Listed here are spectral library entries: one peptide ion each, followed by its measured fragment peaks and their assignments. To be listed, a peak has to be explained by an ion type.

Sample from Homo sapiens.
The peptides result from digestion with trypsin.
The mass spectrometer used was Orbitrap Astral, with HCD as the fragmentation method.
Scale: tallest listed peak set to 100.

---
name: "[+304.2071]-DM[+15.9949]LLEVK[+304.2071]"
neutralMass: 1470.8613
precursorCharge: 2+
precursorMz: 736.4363
mass_to_charge: [305.216, 392.245, 420.241, 451.319, 550.389, 616.362, 679.433, 680.364, 704.439, 729.446, 792.520, 858.485, 922.484, 957.554, 988.631, 1034.631]
I: [12, 8, 53, 57, 19, 12, 31, 13, 100, 15, 17, 12, 27, 28, 21, 13]
annotation: ["cleaved tag", "a1", "b1", "y1", "y2", "b3-64", "y3", "b3", "precursor-64^2", "b4-64", "y4", "b5-64", "b5", "b6-64", "y6-64", "y6-18"]
Estimated probability: 0.99

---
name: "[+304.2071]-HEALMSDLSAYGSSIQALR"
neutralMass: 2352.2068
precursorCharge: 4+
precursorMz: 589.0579
mass_to_charge: [136.075, 175.119, 271.176, 286.161, 288.203, 305.213, 321.679, 359.240, 378.220, 442.273, 443.741, 487.297, 488.762, 535.765, 544.771, 571.314, 600.380, 601.315, 635.824, 642.354, 671.341, 680.348, 687.414, 755.440, 774.447, 814.444, 824.895, 831.466, 886.484, 976.522, 994.535, 1065.566, 1088.533]
I: [100, 11, 5, 10, 6, 5, 46, 13, 51, 12, 18, 42, 8, 16, 89, 14, 15, 9, 46, 25, 8, 6, 25, 18, 13, 7, 6, 73, 10, 8, 19, 7, 8]
annotation: ["Y immonium", "y1", "y2-17", "b2^2", "y2", "cleaved tag", "b3^2", "y3", "b4^2", "b1", "b5^2", "y4", "y9-18^2", "b7-18^2", "b7^2", "b2", "y5", "b8^2", "b9-18^2", "b3", "b10-18^2", "b10^2", "y6", "b4", "y7", "y8-17", "b13-18^2", "y8", "b5", "y9-18", "y9", "y10", "b7"]
Estimated probability: 0.99

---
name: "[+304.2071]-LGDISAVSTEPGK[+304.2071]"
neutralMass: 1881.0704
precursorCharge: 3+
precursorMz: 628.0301
mass_to_charge: [303.200, 418.301, 451.320, 508.341, 590.351, 605.391, 703.431, 772.448, 790.463, 833.506, 843.490, 861.497, 960.562]
I: [36, 14, 17, 44, 36, 100, 33, 18, 25, 12, 9, 55, 7]
annotation: ["y3^2", "b1", "y1", "y2", "b3", "y3", "b4", "b5-18", "b5", "a6", "b6-18", "b6", "b7"]
Estimated probability: 0.99